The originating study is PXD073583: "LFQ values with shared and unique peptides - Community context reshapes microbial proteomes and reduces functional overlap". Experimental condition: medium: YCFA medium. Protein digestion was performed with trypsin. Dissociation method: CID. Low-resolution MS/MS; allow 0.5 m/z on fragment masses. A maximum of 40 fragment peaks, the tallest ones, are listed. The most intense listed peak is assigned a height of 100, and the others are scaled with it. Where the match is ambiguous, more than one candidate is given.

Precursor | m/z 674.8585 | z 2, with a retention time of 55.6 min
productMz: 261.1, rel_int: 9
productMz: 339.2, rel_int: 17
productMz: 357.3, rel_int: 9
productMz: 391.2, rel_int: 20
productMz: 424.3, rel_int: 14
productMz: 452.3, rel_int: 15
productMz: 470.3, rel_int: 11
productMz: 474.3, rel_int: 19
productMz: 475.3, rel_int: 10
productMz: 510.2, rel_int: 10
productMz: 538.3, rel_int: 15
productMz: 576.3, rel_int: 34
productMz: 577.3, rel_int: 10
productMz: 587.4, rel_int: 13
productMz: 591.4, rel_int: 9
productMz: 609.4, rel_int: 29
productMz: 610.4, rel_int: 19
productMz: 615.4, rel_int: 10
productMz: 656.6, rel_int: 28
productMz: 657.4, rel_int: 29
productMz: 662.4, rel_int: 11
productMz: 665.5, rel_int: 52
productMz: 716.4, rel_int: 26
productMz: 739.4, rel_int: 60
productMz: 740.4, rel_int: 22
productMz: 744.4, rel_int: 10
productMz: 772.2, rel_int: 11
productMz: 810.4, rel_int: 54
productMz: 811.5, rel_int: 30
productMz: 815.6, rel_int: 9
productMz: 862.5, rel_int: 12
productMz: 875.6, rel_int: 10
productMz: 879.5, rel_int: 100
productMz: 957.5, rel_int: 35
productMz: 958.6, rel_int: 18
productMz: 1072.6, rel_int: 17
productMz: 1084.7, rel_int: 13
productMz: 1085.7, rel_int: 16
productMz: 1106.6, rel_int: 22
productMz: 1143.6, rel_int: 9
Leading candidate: EINIYELNVNK
Certainty: 99%
Modifications: none | Formula: C60H97N15O20 | Monoisotopic mass: 1347.7034 Da | Matched intensity: 39% | Source protein: Putative Mg2+ transporter-C (MgtC) family protein (SAMN02745229_03116, A0A1M6BB48) | Neutral mass: 1347.702 Da
Peak assignments: 879.5: y7, 665.5: precursor-H2O++, 716.4: y6, 1106.6: y9, 474.3: y4, 339.2: b3-H2O, 452.3: b4-H2O, 587.4: y5, 862.5: y7-NH3, 470.3: b4, 744.4: b6-H2O, 875.6: b7, 615.4: b5-H2O, 357.3: b3, 261.1: y2